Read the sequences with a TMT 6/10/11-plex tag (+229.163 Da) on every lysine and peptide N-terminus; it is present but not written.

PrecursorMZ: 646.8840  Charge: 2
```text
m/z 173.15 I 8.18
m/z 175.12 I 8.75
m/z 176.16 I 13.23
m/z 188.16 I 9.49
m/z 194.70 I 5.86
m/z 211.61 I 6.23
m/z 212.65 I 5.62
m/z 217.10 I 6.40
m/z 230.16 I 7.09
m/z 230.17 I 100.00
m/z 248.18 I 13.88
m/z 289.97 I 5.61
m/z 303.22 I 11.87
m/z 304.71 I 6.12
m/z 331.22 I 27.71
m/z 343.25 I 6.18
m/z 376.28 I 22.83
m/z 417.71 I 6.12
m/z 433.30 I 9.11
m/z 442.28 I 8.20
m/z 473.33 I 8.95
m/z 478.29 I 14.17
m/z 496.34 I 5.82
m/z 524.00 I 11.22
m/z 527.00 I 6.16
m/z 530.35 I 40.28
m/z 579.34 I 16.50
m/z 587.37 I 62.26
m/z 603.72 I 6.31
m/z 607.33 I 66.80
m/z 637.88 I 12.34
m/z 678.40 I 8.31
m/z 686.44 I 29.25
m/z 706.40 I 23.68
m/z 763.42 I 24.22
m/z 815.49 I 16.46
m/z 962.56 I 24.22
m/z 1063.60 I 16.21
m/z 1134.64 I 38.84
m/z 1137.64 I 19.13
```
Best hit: TFEVGPGK - very strong
PTMs: only the fixed ones | Elemental formula: C54[13C]8H99N11[15N]2O16 | Calculated monoisotopic mass: 1291.7542 Da | Explained intensity: 69% | Backbone bonds with an ion: 7 of 7 | Order taken from the database: none
What each peak is: 376.28 = y1 | 433.30 = y2 | 530.35 = y3 | 587.37 = y4 | 686.44 = y5 | 815.49 = y6 | 962.56 = y7 | 331.22 = b1 | 478.29 = b2 | 607.33 = b3 | 706.40 = b4 | 763.42 = b5 | 303.22 = a1 | 579.34 = a3 | 678.40 = a4 | 637.88 = precursor-H2O++ | 230.17 = whole tag

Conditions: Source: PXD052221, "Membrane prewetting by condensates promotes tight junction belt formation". The sample was prepared from Canis lupus familiaris. Sample details: strain: MDCK-II. The proteins underwent trypsin digestion. The mass spectrometer was Orbitrap Fusion Lumos.